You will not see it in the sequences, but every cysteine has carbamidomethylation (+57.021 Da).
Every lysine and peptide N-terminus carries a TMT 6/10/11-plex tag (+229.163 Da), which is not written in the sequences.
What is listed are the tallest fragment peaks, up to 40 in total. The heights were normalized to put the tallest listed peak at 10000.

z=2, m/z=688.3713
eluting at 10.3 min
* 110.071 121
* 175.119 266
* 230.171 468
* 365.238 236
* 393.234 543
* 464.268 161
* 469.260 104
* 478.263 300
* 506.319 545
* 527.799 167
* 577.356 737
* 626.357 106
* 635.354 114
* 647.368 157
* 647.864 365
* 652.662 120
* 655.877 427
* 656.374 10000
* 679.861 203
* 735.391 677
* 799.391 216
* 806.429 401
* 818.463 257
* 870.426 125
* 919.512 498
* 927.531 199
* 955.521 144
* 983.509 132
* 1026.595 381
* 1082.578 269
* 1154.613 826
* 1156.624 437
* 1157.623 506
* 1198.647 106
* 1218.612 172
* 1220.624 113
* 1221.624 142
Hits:
#1 YLAPGSHVM(ox)R (0.99)
Modifications: oxidation on M9
Monoisotopic mass: 1374.7281 Da
Error: -0.0 ppm
Bonds covered: 7 of 9
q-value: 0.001
From protein: Hydroxyproline-rich cell wall protein (CHLRE_16g693600v5, A0A2K3CSD7)
Species: Chlamydomonas reinhardtii
Neutral mass: 1374.728 Da
Labelled peaks:
175.119,y1
799.391,y7
870.426,y8
983.509,y9
393.234,b1
506.319,b2
577.356,b3
818.463,b6
955.521,b7
478.263,b7^2
527.799,b8^2
735.391,y7-CH4SO
806.429,y8-CH4SO
919.512,y9-CH4SO
469.260,b7-H2O^2
365.238,a1
927.531,a7
656.374,prec-CH4SO^2
679.861,prec-NH3^2
110.071,H immonium
230.171,cleaved tag

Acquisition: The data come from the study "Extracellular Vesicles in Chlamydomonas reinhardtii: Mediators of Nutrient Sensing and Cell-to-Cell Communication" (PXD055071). Taxon: Chlamydomonas reinhardtii. Recorded for this sample: material: extracellular vesicles from culture medium. Proteolytic enzyme: trypsin. Measured on Orbitrap Fusion (HCD).